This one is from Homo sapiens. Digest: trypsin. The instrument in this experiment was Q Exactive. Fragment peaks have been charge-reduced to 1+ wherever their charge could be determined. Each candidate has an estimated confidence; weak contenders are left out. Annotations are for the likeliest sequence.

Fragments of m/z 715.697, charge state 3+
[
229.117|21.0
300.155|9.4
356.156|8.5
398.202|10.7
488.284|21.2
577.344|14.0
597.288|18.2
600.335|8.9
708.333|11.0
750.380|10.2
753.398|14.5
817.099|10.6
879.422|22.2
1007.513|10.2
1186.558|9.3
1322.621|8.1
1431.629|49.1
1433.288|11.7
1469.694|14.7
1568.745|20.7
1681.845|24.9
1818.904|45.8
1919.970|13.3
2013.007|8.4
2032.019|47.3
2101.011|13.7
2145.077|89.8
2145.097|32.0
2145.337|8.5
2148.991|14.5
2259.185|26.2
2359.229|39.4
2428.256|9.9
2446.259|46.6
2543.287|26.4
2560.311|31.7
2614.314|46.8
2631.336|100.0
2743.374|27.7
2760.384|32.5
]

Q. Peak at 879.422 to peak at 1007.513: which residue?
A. Gap: 128.091 | Match: lysine (K) | Residue mass: 128.095

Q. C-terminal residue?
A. Lysine, i.e. K.

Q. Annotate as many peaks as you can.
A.
m/z 488.284: y4
m/z 577.344: b5
m/z 597.288: y10 2+
m/z 750.380: y6
m/z 879.422: y7
m/z 1007.513: y8
m/z 1322.621: y11
m/z 1469.694: y12
m/z 1681.845: y14
m/z 1818.904: y15
m/z 2032.019: y17
m/z 2145.097: parent

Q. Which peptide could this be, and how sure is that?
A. LNVHIVFEGEKEFDQNVK
Match confidence: confident

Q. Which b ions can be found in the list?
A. b5.